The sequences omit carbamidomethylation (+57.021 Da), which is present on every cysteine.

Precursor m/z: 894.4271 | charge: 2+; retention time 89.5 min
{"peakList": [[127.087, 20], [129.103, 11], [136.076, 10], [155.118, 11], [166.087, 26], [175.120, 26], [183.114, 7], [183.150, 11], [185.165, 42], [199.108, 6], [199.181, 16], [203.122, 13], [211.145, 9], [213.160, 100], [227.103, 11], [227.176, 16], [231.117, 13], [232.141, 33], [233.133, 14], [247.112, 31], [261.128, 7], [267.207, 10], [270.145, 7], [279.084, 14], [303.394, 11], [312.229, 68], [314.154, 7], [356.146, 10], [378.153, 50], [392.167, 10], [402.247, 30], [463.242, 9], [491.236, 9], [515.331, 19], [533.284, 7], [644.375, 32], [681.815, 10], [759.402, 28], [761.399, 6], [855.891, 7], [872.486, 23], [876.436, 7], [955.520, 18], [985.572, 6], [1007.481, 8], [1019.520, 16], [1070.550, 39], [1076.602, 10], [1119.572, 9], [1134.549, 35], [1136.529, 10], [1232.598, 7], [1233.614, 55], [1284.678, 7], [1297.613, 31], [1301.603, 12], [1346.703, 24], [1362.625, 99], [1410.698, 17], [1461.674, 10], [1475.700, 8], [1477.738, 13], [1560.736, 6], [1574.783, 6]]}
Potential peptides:
1. VMM[+15.9949]LYDM[+15.9949]LDELGIGR [fair, 70%]
2. VM[+15.9949]MLYDM[+15.9949]LDELGIGR [speculative, 25%]
Positional isomers that this scan does not fully resolve.
Protein match: Hydrogenase iron-sulfur subunit (vhcD, A0A2L1C8B3) | Protein positions: 86-100 | Observed mass: 1786.840 Da
Peaks accounted for (best match):
ion	m/z
imm. Y	136.076
y1	175.120
a2	203.122
b2	231.117
y2	232.141
b3-64	314.154
b3	378.153
internal-MM[+15.9949]L	392.167
y4	402.247
a4	463.242
b4	491.236
y5	515.331
y6	644.375
y7	759.402
y8	872.486
y9-64	955.520
y9	1019.520
y10-64	1070.550
y10	1134.549
y11-64	1233.614
y11	1297.613
y12-64	1346.703
y12	1410.698

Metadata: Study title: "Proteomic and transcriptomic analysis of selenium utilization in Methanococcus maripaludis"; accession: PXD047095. Species sampled: Methanococcus maripaludis. Conditions of this sample: strain: JJ (DSM 2067); genome: CP026606; material: cells; medium: McSe medium. Peptides were produced with trypsin as the protease. How were the spectra acquired? On Q Exactive, using HCD.